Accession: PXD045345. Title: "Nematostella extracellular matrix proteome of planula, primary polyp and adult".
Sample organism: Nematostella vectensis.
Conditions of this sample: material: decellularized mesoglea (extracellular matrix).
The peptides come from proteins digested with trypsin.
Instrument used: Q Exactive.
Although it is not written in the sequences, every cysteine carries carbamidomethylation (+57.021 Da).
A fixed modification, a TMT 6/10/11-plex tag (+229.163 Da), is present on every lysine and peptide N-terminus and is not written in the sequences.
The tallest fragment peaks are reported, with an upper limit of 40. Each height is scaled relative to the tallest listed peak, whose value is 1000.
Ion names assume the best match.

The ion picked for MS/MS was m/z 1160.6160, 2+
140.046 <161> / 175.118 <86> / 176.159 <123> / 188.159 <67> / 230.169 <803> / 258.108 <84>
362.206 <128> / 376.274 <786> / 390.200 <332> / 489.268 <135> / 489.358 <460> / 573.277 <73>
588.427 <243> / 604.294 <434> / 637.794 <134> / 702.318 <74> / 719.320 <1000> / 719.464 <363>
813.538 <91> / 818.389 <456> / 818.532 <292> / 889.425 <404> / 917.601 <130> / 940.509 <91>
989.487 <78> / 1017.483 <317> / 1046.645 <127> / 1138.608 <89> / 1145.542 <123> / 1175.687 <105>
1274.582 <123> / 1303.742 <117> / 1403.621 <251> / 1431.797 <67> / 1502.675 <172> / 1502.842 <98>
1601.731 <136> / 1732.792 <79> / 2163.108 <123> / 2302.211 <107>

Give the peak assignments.
376.27 is y1 | 489.36 is y2 | 588.43 is y3 | 719.46 is y4 | 818.53 is y5 | 917.60 is y6 | 1046.65 is y7 | 1175.69 is y8 | 1303.74 is y9 | 1431.80 is y10 | 1502.84 is y11 | 390.20 is b1 | 489.27 is b2 | 604.29 is b3 | 719.32 is b4 | 818.39 is b5 | 889.43 is b6 | 1017.48 is b7 | 1145.54 is b8 | 1274.58 is b9 | 1403.62 is b10 | 1732.79 is b13 | 362.21 is a1 | 989.49 is a7 | 258.11 is int(QE) | 230.17 is tag ion

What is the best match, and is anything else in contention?
* CVDDVAQQEEVVMVLK [near certain]

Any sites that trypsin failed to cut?
Zero.

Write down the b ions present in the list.
b1, b2, b3, b4, b5, b6, b7, b8, b9, b10 and b13.

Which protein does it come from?
Replication factor C subunit 4 (NEMVEDRAFT_v1g166761, A7S5R5), residues 41 to 56.

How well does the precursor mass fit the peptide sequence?
Referenced to the computed m/z of 1160.6183, the error is -2.0 ppm.